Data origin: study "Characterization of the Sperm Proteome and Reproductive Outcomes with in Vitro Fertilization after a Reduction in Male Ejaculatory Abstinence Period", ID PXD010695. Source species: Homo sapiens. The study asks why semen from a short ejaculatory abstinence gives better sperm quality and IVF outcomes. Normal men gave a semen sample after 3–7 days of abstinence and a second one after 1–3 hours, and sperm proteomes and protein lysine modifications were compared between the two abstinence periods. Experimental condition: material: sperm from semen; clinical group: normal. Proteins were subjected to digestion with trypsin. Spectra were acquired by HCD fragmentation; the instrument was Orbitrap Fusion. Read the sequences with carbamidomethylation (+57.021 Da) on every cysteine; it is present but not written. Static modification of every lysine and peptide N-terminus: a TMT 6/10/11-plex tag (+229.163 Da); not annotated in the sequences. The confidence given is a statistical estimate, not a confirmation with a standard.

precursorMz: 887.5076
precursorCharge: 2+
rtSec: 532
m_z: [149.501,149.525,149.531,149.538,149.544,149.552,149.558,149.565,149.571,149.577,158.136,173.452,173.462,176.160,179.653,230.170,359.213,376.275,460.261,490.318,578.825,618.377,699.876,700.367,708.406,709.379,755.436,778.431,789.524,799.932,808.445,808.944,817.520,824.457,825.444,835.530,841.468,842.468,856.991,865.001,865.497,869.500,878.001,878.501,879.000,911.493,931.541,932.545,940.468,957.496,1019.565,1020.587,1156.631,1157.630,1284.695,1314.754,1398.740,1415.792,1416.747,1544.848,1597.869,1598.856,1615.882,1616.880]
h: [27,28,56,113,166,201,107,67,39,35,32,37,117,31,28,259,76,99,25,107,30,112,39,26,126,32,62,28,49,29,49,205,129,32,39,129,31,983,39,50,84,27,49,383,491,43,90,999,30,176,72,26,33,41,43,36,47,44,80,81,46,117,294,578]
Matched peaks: 376.275 [y1], 490.318 [y2], 618.377 [y3], 755.436 [y4], 842.468 [y5], 957.496 [y6], 1314.754 [y7], 1415.792 [y8], 708.406 [y8++], 359.213 [b1], 460.261 [b2], 817.520 [b3], 932.545 [b4], 1156.631 [b6], 578.825 [b6++], 1284.695 [b7], 1398.740 [b8], 699.876 [b8++], 824.457 [y5-H2O], 825.444 [y5-NH3], 940.468 [y6-NH3], 789.524 [a3], 878.501 [p-H2O++], 879.000 [p-NH3++], 230.170 [tag ion], 1157.630 [b6 M+1]
Best candidate: ETKN[Deamidated]SHQNK 99%
PTMs: deamidation on N4 | Chemical formula: C67[13C]12H131N18[15N]3O24 | Explained intensity: 58% | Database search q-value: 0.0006 | Observed mass: 1773.001 Da